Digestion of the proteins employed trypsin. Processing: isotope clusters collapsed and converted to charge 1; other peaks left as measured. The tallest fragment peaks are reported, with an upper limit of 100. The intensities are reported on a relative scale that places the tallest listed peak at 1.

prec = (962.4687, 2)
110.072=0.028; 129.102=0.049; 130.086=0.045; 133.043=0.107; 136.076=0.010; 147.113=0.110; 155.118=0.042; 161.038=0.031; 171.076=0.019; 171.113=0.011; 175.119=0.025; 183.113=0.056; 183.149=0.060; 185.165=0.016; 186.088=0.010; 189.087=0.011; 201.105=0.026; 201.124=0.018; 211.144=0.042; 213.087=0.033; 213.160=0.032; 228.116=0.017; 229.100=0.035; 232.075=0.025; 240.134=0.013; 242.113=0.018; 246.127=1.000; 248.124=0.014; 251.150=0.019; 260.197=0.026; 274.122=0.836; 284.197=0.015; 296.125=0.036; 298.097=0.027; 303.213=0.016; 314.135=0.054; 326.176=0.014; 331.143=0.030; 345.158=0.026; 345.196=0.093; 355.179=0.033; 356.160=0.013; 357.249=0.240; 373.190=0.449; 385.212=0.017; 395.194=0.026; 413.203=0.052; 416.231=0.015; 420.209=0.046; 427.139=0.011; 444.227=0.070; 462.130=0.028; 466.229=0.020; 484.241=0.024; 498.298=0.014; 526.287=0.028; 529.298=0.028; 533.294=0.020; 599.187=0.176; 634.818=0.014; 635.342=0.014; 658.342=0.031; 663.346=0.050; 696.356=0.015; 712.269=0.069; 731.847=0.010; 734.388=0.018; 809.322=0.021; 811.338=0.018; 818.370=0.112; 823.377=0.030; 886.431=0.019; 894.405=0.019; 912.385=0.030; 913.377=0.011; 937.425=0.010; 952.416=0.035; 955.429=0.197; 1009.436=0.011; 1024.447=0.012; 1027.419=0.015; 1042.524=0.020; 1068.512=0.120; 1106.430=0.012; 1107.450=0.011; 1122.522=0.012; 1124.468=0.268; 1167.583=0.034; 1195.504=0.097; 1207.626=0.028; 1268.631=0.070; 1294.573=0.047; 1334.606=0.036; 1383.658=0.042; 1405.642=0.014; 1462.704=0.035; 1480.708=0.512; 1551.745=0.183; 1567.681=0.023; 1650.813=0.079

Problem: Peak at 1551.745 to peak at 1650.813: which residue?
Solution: A gap of 99.068 fits valine (V), residue mass 99.068.

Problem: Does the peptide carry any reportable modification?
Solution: Yes. Present: carbamidomethylation on C1 and carbamidomethylation on C11.

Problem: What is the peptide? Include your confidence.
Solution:
#1 C[+57.0215]IVAPDTVIHC[+57.0215]EGDPIK (high, 99%)

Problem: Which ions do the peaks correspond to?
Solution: a2 (246.127), b2 (274.122), y13 (1480.708), b3 (373.190), y3 (357.249), y8 (955.429), y14 (1551.745), y9 (1068.512), y7 (818.370), y1 (147.113), a1 (133.043), a3 (345.196), y15 (1650.813), b4 (444.227), y11 (1268.631), internal PI-CO (183.149), internal TV-H2O (183.113), internal PDT (314.135), internal PDTV (413.203), internal PDTVIH (663.346), y1-H2O (129.102), y1-NH3 (130.086), y12 (1383.658), internal PI (211.144), internal PDT-H2O (296.125), y13-H2O (1462.704), y10 (1167.583), internal PD (213.087), b3-H2O (355.179), internal IV (213.160), y6 (658.342), imm H (110.072), internal PDTVI (526.287), internal C[+57.0215]EGD (462.130), y5 (529.298), internal HC[+57.0215] (298.097), y2 (260.197), b14 (1567.681), internal IH (251.150), internal TV (201.124), internal IV-CO (185.165), internal IVA (284.197), a4 (416.231), y11^2 (634.818), internal VA (171.113), internal HC[+57.0215]E (427.139), y8-H2O (937.425), y13-H2O^2 (731.847)

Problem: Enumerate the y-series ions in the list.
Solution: y1, y2, y3, y5, y6, y7, y8, y9, y10, y11, y12, y13, y14 and y15.

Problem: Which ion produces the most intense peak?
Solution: The peak at m/z 246.127 belongs to a2, i.e. the first 2 residues (CI), charge 1+, minus CO.

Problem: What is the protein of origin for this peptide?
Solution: vesicle-fusing ATPase (LOC118265900, A0A2H1V392, Spodoptera frugiperda), residues 173 to 189.